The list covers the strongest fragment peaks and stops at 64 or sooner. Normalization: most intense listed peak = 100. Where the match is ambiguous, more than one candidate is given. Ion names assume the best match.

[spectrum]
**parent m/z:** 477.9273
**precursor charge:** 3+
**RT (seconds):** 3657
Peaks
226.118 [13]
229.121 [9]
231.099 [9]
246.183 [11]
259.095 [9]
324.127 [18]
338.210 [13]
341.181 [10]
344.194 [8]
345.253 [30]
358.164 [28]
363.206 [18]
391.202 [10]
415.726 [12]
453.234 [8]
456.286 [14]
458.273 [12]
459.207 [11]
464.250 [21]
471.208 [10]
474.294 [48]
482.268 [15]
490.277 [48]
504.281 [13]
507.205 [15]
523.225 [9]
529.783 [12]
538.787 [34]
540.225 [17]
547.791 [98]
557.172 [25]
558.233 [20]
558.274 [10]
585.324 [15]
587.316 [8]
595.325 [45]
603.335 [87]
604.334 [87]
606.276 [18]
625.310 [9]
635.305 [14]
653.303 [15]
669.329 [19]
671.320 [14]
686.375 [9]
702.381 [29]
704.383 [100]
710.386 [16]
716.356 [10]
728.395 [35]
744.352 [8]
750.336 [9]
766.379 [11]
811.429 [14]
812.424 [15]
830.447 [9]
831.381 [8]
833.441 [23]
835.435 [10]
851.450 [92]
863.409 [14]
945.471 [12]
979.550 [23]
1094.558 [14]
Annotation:
mz,ion
246.183,y2
345.253,y3
474.294,y4
603.335,y5
704.383,y6
851.450,y7
979.550,y8
490.277,y8^2
1094.558,y9
547.791,y9^2
604.334,y10^2
338.210,b3
453.234,b4
728.395,b6
456.286,y4-H2O
585.324,y5-H2O
686.375,y6-H2O
833.441,y7-H2O
538.787,y9-H2O^2
595.325,y10-H2O^2
710.386,b6-H2O
811.429,b7-H2O
812.424,b7-NH3
231.099,int. TE
259.095,int. EE
358.164,int. EEV
459.207,int. TEEV
504.281,int. LDKF
Leading candidate: (pyro)-EILDKFTEEVVK (70%); else something else (30%)

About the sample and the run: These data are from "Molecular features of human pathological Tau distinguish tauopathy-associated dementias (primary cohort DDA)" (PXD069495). In terms of species, the sample is from Homo sapiens. Recorded for this sample: material: cerebral cortex; clinical group: chronic traumatic encephalopathy; extract: sarkosyl-insoluble fraction. The protease here was trypsin. Note that the instrument was timsTOF Pro.